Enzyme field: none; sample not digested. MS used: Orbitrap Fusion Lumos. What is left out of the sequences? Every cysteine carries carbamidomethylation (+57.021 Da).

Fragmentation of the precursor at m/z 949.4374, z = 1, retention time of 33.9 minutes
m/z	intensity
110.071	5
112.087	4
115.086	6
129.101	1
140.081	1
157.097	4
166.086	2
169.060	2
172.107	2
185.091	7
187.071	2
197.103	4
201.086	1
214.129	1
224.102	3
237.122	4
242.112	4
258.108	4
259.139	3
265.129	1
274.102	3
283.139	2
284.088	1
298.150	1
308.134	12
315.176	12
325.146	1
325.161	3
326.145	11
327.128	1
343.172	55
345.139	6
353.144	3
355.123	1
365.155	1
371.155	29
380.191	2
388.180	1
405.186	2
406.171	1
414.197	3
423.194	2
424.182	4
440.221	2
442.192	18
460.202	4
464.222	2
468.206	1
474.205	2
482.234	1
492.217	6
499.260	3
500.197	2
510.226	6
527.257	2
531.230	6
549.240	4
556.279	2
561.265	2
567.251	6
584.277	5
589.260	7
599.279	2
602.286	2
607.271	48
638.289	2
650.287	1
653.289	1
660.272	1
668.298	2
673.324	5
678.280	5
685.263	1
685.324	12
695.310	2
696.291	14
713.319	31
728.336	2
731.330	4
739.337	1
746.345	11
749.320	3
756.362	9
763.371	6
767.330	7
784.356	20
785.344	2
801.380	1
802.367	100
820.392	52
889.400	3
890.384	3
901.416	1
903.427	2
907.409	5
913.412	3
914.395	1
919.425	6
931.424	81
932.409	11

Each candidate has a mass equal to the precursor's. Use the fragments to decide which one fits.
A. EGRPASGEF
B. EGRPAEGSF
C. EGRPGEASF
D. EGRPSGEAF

D

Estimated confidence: secure, 99%
Interpreted peaks: 112.087 imm R-NH3 | 157.097 PS-CO internal | 166.086 y1 | 185.091 PS internal | 187.071 b2 | 201.086 EA internal | 214.129 GR internal | 224.102 PSG-H2O internal | 237.122 y2 | 242.112 PSG internal | 258.108 GEA internal | 274.102 SGE internal | 315.176 a3 | 343.172 b3 | 345.139 SGEA internal | 371.155 PSGE internal | 440.221 b4 | 442.192 PSGEA internal | 499.260 a5 | 527.257 b5 | 556.279 a6 | 567.251 b6-NH3 | 584.277 b6 | 589.260 y6-H2O | 607.271 y6 | 685.324 a7 | 695.310 b7-H2O | 696.291 b7-NH3 | 713.319 b7 | 746.345 y7-NH3 | 756.362 a8 | 763.371 y7 | 767.330 b8-NH3 | 784.356 b8 | 820.392 y8 | 931.424 precursor-H2O | 932.409 precursor-NH3